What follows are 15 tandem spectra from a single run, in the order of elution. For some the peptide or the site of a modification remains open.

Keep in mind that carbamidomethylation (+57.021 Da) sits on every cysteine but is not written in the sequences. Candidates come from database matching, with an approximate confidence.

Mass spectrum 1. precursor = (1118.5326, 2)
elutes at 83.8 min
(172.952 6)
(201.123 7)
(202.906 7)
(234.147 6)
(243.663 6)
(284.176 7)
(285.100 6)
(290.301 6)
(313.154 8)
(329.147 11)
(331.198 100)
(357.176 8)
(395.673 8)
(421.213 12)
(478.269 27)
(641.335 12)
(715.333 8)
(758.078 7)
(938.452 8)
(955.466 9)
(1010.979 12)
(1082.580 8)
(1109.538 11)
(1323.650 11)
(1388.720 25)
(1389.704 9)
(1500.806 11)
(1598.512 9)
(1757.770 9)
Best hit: VDIKNNNDGTYSCIYFPSK picked at isotope +1 90%
Peak annotations: 234.147: y(2); 331.198: y(3); 478.269: y(4); 641.335: y(5); 1010.979: y(17)^2+; 1757.770: b(15)

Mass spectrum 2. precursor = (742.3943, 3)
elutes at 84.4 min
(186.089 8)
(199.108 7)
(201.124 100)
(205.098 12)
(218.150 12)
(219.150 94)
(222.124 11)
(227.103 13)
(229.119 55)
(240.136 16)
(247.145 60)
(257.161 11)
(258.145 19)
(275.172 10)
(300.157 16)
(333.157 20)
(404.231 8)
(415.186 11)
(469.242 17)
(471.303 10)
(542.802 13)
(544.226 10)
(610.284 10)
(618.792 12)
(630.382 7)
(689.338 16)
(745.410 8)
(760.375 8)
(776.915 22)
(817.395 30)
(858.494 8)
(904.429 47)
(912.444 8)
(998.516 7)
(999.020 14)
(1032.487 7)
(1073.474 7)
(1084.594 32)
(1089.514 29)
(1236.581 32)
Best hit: DLADEKPENKPEIDELLQK picked at isotope +1 90%
Peak annotations: 201.124: a(2); 229.119: b(2); 257.161: y(2)-H2O; 258.145: y(2)-NH3; 275.172: y(2); 300.157: b(3); 415.186: b(4); 469.242: int KPEN; 542.802: y(9)^2+; 544.226: b(5); 630.382: y(5); 745.410: y(6); 776.915: y(13)^2+; 858.494: y(7); 998.516: y(17)^2+; 999.020: y(17)^2+ iso1; 1084.594: y(9)

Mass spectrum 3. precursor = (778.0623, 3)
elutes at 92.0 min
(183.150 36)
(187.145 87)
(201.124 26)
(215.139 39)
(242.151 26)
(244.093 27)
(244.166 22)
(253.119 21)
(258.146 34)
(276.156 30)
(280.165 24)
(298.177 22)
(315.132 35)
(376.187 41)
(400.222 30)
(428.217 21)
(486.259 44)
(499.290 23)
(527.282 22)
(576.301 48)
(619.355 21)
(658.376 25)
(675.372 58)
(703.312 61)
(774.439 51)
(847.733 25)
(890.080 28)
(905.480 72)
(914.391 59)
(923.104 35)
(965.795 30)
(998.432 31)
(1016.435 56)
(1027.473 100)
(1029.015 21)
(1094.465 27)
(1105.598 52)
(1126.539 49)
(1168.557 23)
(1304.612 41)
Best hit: KDGCELPESPISIMVVGKDEK picked at isotope +1 90%
Peak annotations: 258.146: y(2)-H2O; 276.156: y(2); 280.165: int SPI-H2O; 298.177: int SPI; 400.222: int VGKD; 576.301: y(5); 658.376: y(12)^2+; 675.372: y(6); 703.312: b(6); 774.439: y(7); 905.480: y(8); 998.432: b(9)-H2O; 1016.435: b(9); 1105.598: y(10)

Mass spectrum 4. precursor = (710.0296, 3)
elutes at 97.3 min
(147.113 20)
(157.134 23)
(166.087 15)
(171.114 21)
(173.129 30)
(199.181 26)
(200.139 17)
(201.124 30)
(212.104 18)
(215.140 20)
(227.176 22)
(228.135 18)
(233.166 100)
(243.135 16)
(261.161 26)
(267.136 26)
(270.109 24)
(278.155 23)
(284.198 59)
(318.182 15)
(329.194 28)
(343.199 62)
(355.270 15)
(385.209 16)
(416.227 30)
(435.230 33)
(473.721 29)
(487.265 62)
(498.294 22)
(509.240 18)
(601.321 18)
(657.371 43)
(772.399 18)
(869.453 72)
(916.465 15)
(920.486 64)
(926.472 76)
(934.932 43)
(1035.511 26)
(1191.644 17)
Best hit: TVCQSQLEAALGPDGIASPGR picked at isotope +1 90%
Peak annotations: 173.129: a(2); 201.124: b(2); 270.109: int GPD; 329.194: y(3); 385.209: int LEAA; 416.227: y(4); 435.230: y(9)^2+; 487.265: y(5); 657.371: y(7); 772.399: y(8); 869.453: y(9); 926.472: y(10)

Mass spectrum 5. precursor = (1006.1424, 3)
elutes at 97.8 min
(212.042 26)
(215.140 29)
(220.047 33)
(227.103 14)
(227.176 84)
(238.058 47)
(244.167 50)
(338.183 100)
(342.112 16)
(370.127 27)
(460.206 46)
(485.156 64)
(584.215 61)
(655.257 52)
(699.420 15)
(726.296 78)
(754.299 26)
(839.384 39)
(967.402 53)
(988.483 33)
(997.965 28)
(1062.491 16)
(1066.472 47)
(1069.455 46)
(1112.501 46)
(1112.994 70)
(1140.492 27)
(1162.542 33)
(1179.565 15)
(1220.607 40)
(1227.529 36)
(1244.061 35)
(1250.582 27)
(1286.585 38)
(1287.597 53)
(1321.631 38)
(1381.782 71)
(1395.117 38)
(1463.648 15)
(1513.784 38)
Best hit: ILTDSYVTEESGTGVVHSAPAFGEDDYR picked at isotope +1 90%
Peak annotations: 227.176: b(2); 338.183: y(2); 754.299: y(6); 1069.455: y(9); 1112.501: y(21)^2+; 1112.994: y(21)^2+ iso1; 1140.492: y(10); 1227.529: y(11); 1395.117: y(26)^2+; 1463.648: y(13)

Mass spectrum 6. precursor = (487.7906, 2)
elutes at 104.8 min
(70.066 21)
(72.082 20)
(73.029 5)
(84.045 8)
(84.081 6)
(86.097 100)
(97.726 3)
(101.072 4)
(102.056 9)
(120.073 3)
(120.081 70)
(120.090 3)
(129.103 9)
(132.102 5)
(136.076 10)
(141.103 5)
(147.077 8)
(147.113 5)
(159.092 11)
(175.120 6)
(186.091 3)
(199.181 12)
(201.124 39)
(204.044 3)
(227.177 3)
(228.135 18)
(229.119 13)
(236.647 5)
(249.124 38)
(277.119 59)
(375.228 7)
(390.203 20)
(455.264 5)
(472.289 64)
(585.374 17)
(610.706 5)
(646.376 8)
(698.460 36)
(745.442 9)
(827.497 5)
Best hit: FELIPSLR 99%
Peak annotations: 70.066: P immonium; 84.045: E-H2O immonium; 86.097: L/I immonium; 102.056: E immonium; 120.081: F immonium; 175.120: y(1); 199.181: int LI-CO; 201.124: int SL; 227.177: int LI; 228.135: y(4)-NH3^2+; 236.647: y(4)^2+; 249.124: a(2); 277.119: b(2); 390.203: b(3); 455.264: y(4)-NH3; 472.289: y(4); 585.374: y(5); 698.460: y(6); 827.497: y(7)

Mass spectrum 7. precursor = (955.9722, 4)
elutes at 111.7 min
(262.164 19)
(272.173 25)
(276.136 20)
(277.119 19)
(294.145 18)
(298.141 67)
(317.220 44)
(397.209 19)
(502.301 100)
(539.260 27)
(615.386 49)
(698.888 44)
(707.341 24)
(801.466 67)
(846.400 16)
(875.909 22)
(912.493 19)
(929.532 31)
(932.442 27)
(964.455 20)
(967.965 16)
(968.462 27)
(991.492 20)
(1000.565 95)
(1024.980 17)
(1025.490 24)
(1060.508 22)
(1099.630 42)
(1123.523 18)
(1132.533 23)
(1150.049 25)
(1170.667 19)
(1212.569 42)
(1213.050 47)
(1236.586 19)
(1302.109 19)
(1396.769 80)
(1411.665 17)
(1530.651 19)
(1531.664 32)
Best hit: GGLSHSPQAGVSDKEGENLANAGSCPEAVAQWIGQLGK picked at isotope +1 90%
Peak annotations: 298.141: int PEA; 317.220: y(3); 397.209: int PEAV; 502.301: y(5); 539.260: b(6); 615.386: y(6); 698.888: y(13)^2+; 707.341: b(22)^3+; 801.466: y(7); 875.909: b(18)^2+; 912.493: y(8)-NH3; 929.532: y(8); 932.442: b(19)^2+; 964.455: b(30)^3+; 967.965: b(20)^2+; 968.462: b(20)^2+ iso1; 991.492: b(11); 1000.565: y(9); 1024.980: b(21)^2+; 1025.490: b(21)^2+ iso1; 1060.508: b(22)^2+; 1099.630: y(10); 1123.523: b(24)-H2O^2+; 1132.533: b(24)^2+; 1170.667: y(11); 1212.569: b(25)^2+; 1396.769: y(13)

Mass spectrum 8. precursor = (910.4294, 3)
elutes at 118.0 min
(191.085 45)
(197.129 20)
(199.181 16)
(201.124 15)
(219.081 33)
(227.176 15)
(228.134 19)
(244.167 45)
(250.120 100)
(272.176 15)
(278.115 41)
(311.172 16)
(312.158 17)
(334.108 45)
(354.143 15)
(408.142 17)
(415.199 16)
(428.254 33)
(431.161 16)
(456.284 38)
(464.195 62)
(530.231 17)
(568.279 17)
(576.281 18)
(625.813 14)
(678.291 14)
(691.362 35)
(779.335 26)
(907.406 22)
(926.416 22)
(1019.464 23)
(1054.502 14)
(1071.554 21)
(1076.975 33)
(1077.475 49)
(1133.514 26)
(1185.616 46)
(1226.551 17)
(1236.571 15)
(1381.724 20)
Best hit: QTLHYSSEMPAVFSELQTMEENR picked at isotope +2 60%
Peak annotations: 530.231: y(4)-NH3; 678.291: y(5); 779.335: y(6); 907.406: y(7); 1077.475: b(9); 1236.571: y(10)

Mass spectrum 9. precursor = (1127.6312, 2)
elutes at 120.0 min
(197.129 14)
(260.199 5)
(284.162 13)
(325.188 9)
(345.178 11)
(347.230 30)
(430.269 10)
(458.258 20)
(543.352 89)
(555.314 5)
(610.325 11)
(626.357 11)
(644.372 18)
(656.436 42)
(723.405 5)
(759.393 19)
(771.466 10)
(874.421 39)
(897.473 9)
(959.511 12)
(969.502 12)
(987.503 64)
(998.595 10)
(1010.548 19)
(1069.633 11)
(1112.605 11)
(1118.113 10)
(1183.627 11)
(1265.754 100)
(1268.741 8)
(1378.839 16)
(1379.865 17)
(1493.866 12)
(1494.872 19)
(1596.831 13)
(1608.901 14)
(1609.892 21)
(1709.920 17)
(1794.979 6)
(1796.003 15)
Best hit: KSEISVDDIPVANLDLPVSLK picked at isotope +2 99%
Peak annotations: 197.129: int PV; 260.199: y(2); 284.162: int PVS; 345.178: b(3); 347.230: y(3); 430.269: a(4); 458.258: b(4); 543.352: y(5); 610.325: int PVANLD; 626.357: b(6)-H2O; 644.372: b(6); 656.436: y(6); 759.393: b(7); 771.466: y(7); 874.421: b(8); 959.511: a(9); 969.502: b(9)-H2O; 987.503: b(9); 998.595: y(9); 1010.548: y(19)-NH3^2+; 1069.633: y(10); 1118.113: precursor-NH3^2+; 1183.627: b(11); 1265.754: y(12); 1378.839: y(13); 1493.866: y(14); 1494.872: y(14) iso1; 1596.831: b(15); 1608.901: y(15); 1609.892: y(15) iso1; 1709.920: b(16); 1794.979: y(17)

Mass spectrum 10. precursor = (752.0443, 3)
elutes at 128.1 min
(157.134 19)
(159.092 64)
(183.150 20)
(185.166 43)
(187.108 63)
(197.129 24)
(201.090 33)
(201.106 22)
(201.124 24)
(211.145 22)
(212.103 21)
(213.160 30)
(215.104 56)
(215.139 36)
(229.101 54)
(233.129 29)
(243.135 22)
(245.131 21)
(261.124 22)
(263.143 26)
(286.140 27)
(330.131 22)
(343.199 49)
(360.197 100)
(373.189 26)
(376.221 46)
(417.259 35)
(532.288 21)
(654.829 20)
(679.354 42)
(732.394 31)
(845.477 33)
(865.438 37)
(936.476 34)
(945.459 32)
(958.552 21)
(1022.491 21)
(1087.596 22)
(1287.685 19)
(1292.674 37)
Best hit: LPYAEIEEPFQAWFDGGRK picked at isotope +1 90%
Peak annotations: 159.092: W immonium; 183.150: a(2); 211.145: b(2); 373.189: int PFQ; 417.259: y(4); 532.288: y(5); 654.829: y(11)^2+; 679.354: y(6); 865.438: y(7); 936.476: y(8); 945.459: b(8)

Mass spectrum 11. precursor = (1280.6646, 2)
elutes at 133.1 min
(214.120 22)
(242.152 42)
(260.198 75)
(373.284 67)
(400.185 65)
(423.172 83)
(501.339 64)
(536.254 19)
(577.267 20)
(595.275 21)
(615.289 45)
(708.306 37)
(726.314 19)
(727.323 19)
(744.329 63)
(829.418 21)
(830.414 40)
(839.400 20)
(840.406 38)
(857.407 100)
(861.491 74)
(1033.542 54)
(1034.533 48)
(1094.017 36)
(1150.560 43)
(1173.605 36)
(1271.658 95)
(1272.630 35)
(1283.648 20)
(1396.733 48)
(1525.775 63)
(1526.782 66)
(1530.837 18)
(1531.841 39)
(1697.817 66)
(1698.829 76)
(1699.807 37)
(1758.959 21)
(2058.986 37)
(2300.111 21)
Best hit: VNGEVWDLDRVLEGDCSLQLLK picked at isotope +2 99%
Peak annotations: 214.120: b(2); 260.198: y(2); 373.284: y(3); 400.185: b(4); 501.339: y(4); 840.406: b(15)-H2O^2+; 861.491: y(7); 1033.542: y(9); 1283.648: b(11); 1396.733: b(12); 1525.775: b(13); 1526.782: b(13) iso1; 1530.837: y(13); 1531.841: y(13) iso1; 1697.817: b(15); 1698.829: b(15) iso1; 1758.959: y(15)

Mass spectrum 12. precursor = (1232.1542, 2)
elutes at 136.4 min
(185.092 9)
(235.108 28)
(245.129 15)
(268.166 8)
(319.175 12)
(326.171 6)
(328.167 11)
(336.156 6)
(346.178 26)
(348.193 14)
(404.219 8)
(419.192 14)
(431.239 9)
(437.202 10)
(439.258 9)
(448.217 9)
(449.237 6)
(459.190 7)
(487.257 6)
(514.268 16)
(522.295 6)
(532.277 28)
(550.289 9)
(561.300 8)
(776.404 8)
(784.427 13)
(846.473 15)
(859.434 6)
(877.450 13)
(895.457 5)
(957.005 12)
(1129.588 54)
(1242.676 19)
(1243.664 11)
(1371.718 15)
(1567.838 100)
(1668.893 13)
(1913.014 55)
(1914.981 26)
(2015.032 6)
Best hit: YALTTPFTPVELPADATLLESGR picked at isotope +1 99%
Peak annotations: 235.108: b(2); 245.129: int PF; 319.175: y(3); 326.171: int PVE; 328.167: int TPF-H2O; 346.178: int TPF; 348.193: b(3); 439.258: int PVEL; 448.217: y(4); 449.237: b(4); 522.295: a(5); 532.277: b(5)-H2O; 550.289: b(5); 561.300: y(5); 776.404: b(7)-H2O; 784.427: y(15)^2+; 846.473: y(8); 877.450: b(8)-H2O; 895.457: b(8); 957.005: y(18)^2+; 1129.588: y(11); 1242.676: y(12); 1371.718: y(13); 1567.838: y(15); 1668.893: y(16); 1913.014: y(18)

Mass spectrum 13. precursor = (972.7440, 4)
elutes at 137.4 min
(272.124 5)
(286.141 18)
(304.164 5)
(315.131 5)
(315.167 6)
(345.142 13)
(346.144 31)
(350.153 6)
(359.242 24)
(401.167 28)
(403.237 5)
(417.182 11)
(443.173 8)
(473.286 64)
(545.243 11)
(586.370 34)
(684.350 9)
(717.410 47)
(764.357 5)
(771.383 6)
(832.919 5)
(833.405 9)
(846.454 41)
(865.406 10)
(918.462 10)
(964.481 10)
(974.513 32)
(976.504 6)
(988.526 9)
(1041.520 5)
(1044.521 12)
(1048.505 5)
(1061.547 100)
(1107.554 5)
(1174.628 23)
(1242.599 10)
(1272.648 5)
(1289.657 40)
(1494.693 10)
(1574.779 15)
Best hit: VMDAGAGTGIVGEHLQQLGYTNVDGLDISQEMLNIAR picked at isotope +2 85%
Peak annotations: 272.124: int VDG; 286.141: int VGE; 315.131: int DAGA; 315.167: int TNV; 345.142: int SQE; 346.144: b(3); 359.242: y(3); 401.167: int DGLD; 417.182: b(4); 473.286: y(4); 545.243: b(6); 586.370: y(5); 717.410: y(6); 846.454: y(7); 974.513: y(8); 1044.521: y(9)-NH3; 1061.547: y(9); 1174.628: y(10); 1242.599: b(25)^2+; 1289.657: y(11); 1574.779: y(14)

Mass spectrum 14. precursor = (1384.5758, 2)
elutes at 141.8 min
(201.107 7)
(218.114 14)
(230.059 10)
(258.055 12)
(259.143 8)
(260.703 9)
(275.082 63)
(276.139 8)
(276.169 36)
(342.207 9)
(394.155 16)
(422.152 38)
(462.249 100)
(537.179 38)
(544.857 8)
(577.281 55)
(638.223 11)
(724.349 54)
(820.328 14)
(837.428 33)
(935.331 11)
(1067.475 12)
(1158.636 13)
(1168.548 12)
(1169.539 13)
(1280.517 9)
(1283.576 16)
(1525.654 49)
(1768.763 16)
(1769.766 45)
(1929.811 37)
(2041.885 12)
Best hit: CNFDTSLCGWNQDTDDIFDWTR picked at isotope +2 99%
Peak annotations: 258.055: b(2)-NH3; 259.143: y(2)-NH3; 275.082: b(2); 276.169: y(2); 394.155: a(3); 422.152: b(3); 462.249: y(3); 537.179: b(4); 577.281: y(4); 638.223: b(5); 724.349: y(5); 820.328: b(7)-H2O; 837.428: y(6); 1067.475: y(8); 1168.548: y(9); 1283.576: y(10); 1525.654: y(12); 1768.763: y(14); 1769.766: y(14) iso1; 2041.885: y(16)

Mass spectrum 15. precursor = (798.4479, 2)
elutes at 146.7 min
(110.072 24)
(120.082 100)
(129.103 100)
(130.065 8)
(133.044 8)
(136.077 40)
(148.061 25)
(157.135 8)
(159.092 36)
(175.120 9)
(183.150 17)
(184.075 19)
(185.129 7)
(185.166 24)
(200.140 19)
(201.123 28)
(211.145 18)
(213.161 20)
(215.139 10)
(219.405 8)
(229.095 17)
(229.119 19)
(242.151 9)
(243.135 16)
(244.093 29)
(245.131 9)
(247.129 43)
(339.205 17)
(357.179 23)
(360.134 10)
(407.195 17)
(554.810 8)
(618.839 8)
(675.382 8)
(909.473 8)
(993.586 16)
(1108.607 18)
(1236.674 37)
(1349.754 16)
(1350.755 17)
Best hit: KAPPLEMLLDQLVE 90%
Peak annotations: 148.061: y(1); 200.140: b(2); 229.119: y(2)-H2O; 247.129: y(2); 357.179: int LDQ; 554.810: b(10)^2+; 618.839: b(11)^2+; 675.382: b(12)^2+; 993.586: b(9); 1108.607: b(10); 1236.674: b(11); 1349.754: b(12); 1350.755: b(12) iso1

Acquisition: In terms of species, the sample is from Nematostella vectensis. The study asks how abiotic stress affects venom (toxin) production in the sea anemone Nematostella vectensis from populations along a latitudinal cline. For proteomics, female polyps from a Massachusetts and a North Carolina population were exposed to a combined stress (heat, salinity, UV) or kept at control conditions, and their proteomes were compared by label-free quantification, with control and stress samples run in pairs and technical triplicates. Three female polyps per tube frozen in liquid nitrogen, lysed in 8 M urea/400 mM ammonium bicarbonate, centrifuged, BCA assay; 10 µg protein analysed by LC-MS/MS on Q Exactive Plus, label-free quantification, technical triplicates. The sample: material: whole polyps (3 females pooled); strain: North Carolina population; treatment: control (20 °C, normal conditions). The proteins underwent trypsin digestion. The technique used to fragment the peptides was HCD.